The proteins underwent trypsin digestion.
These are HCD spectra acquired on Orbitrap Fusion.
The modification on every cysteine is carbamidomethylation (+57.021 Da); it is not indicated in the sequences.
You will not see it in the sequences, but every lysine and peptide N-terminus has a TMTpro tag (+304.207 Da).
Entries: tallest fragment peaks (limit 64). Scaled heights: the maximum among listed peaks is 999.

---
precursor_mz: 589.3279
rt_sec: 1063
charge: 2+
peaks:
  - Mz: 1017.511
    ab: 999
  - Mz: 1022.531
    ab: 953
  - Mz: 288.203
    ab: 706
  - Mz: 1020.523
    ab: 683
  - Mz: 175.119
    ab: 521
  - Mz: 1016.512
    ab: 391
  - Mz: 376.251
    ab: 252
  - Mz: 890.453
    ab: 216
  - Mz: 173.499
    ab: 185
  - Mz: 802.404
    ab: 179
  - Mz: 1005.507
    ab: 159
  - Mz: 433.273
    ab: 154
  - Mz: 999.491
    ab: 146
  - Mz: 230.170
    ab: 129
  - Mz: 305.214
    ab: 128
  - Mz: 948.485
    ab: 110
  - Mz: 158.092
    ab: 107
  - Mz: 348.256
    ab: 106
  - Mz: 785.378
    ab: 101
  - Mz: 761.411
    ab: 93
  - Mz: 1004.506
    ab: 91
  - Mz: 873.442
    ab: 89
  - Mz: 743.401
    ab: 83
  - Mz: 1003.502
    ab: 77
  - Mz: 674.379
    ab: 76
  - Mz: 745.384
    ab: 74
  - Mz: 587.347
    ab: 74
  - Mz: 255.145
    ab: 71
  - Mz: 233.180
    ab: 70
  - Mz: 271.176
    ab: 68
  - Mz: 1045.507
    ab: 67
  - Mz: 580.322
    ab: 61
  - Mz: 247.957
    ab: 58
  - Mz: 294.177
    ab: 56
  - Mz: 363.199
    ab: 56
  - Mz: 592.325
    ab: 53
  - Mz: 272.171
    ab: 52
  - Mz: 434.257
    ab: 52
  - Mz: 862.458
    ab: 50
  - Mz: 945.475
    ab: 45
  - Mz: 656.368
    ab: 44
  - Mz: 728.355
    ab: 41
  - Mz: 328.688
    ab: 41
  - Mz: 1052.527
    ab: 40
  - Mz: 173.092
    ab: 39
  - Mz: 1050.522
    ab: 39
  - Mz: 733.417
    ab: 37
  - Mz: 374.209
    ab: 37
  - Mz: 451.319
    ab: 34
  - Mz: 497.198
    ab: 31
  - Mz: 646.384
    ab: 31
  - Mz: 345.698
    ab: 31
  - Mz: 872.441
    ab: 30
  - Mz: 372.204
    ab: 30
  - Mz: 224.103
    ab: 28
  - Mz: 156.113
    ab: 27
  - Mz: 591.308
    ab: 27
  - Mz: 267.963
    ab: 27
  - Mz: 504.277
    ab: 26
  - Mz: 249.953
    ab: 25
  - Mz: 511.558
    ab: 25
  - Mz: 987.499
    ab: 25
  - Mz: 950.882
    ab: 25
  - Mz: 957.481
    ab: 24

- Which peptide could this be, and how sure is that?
  AGPGSSELR [99%]

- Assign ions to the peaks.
  y1 = 175.119; y2 = 288.203; y4 = 504.277; y5 = 591.308; y7 = 745.384; y8 = 802.404; b1 = 376.251; b2 = 433.273; b4 = 587.347; b5 = 674.379; b6 = 761.411; b7 = 890.453; y1-NH3 = 158.092; y2-NH3 = 271.176; y7-NH3 = 728.355; y8-NH3 = 785.378; b5-H2O = 656.368; b6-H2O = 743.401; b7-H2O = 872.441; a1 = 348.256; a5 = 646.384; a6 = 733.417; a7 = 862.458; p-H2O++ = 580.322; intact tag = 305.214

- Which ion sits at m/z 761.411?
  You are looking at b6 at m/z 761.411, which corresponds to the first 6 residues (AGPGSS), charge 1+.

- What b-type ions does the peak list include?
  b1, b2, b4, b5, b6 and b7.